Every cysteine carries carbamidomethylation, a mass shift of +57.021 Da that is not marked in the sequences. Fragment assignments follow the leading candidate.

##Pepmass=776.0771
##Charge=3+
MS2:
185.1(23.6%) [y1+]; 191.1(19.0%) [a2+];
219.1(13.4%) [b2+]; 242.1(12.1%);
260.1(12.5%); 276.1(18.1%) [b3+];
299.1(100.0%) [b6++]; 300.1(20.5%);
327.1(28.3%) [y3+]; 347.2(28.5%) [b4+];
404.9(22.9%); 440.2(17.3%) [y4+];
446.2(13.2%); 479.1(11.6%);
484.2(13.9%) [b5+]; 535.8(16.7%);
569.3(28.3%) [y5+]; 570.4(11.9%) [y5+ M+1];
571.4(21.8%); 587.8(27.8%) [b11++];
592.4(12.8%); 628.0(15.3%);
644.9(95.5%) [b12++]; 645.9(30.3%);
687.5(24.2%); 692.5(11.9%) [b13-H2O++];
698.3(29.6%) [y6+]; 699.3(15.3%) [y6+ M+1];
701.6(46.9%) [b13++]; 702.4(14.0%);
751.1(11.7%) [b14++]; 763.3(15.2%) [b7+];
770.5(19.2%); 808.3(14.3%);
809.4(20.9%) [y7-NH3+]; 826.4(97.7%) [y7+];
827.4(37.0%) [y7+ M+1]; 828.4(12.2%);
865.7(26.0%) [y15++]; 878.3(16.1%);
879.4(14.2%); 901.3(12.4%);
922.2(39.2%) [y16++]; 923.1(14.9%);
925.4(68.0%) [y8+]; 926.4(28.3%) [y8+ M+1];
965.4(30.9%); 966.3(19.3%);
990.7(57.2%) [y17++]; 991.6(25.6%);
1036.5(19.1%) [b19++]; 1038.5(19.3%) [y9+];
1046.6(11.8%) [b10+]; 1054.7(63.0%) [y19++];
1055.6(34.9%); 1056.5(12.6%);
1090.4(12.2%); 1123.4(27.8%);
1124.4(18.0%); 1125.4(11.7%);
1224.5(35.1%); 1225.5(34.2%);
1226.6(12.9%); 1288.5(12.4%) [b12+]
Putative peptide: FAGAHLR(+10)PEGQNLVQEELAAR(+10)
Probability correct: 99%
Alternatives: n/a
Precursor mass error: +0.1 ppm; Cleavages seen: 17 of 20; Neutral mass: 2325.209 Da

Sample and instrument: Sample origin: Homo sapiens. Source instrument: Orbitrap Fusion. Fragment masses are of low resolution, good to about 0.5 m/z.